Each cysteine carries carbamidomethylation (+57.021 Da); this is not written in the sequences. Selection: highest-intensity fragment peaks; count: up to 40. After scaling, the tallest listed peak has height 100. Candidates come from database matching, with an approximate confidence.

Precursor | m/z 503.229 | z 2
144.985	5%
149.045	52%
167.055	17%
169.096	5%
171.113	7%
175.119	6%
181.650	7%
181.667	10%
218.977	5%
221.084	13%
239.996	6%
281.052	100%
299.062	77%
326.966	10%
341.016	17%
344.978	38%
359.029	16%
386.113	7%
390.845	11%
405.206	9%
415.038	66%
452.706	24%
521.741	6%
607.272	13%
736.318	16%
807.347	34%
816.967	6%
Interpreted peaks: y7 807.347; y8++ 452.706; y6 736.318; y5 607.272; y3 405.206; a2 171.113; y1 175.119
Ranked matches:
1) TPAESDTER [99%]
Calculated monoisotopic mass: 1004.4411 Da; Matched intensity: 19%; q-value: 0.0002; Protein match: Elongation factor G-like protein (Rv0120c, P9WNM9); Taxon: Mycobacterium tuberculosis; Residues the ladder does not order: S5-D6, T7-E8

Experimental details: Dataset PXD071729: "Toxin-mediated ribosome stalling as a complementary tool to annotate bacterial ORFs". The sample is from Mycobacterium tuberculosis H37Rv. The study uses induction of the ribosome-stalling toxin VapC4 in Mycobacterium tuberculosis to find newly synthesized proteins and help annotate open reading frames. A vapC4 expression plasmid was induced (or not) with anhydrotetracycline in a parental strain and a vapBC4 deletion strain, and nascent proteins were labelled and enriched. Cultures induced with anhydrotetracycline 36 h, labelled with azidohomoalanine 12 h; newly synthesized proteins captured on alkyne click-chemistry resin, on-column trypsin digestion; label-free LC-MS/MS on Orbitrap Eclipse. Enzyme used for proteolysis: trypsin. MS/MS acquired on Orbitrap Eclipse.